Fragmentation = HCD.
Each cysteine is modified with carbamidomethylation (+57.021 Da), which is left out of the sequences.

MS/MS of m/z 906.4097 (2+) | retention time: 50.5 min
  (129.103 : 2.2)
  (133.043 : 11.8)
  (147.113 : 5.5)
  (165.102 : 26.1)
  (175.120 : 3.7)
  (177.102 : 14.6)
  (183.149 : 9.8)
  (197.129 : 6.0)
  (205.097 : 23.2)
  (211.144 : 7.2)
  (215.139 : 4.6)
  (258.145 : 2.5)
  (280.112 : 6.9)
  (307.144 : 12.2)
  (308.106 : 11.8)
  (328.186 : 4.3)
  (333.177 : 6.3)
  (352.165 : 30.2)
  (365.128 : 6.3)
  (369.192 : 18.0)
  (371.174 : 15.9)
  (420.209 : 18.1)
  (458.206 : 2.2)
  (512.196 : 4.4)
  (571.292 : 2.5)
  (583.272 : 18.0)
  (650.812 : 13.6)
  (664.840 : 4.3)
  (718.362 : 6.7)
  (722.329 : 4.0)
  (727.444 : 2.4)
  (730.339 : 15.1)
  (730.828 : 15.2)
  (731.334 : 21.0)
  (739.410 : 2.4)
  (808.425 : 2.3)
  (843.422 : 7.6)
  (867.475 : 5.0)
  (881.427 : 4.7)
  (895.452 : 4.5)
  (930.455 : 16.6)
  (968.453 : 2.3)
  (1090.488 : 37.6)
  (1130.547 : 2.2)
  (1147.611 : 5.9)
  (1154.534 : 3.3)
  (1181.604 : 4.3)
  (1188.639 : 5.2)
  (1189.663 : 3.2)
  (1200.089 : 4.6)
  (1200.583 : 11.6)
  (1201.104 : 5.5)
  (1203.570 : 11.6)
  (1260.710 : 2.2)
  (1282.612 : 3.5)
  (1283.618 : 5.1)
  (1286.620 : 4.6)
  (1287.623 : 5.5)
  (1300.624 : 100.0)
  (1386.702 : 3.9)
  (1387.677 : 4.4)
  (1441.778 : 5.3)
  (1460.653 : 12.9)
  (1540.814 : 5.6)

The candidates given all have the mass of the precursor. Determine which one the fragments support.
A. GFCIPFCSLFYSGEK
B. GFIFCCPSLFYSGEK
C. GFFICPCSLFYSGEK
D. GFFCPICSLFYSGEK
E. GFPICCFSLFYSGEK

GFFCPICSLFYSGEK, listed as D. Matched b and y ions: 11 for A, 8 for B, 13 for C, 17 for D and 8 for E.

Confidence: 0.99
Peak annotations:
- y11, 1300.624
- y9, 1090.488
- b3, 352.165
- b2, 205.097
- y12++ isotope, 731.334
- y4, 420.209
- y5, 583.272
- y8, 930.455
- CPI internal, 371.174
- y12++, 730.828
- y6, 730.339
- a2, 177.102
- y11++, 650.812
- y12, 1460.653
- imm C(cam), 133.043
- FC internal, 308.106
- y10, 1203.570
- PI-CO internal, 183.149
- y7, 843.422
- PI internal, 211.144
- FC-CO internal, 280.112
- PICSLF internal, 718.362
- y3, 333.177
- y1, 147.113
- y11-H2O isotope, 1283.618
- b4, 512.196
- b6, 722.329
- y11-H2O, 1282.612
- PICSL internal, 571.292
- y2-H2O, 258.145
- PICS internal, 458.206
- y1-H2O, 129.103